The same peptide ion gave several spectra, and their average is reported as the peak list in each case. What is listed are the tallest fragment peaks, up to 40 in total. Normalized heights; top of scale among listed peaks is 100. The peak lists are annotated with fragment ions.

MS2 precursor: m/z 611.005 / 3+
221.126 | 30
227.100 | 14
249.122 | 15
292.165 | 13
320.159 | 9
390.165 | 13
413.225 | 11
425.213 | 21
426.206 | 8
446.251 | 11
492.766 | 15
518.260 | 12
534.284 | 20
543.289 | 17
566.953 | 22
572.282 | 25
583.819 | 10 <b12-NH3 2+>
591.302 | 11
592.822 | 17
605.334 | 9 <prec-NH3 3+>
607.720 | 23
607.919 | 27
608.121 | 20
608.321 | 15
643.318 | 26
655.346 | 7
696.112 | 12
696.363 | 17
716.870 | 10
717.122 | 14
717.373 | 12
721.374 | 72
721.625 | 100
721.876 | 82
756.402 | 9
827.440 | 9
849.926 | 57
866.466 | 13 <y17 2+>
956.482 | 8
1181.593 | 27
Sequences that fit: {"VGSGQVIKGLDEGILSMK": "possible"}

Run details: In terms of species, the sample is from Zea mays. Fragmented using CID.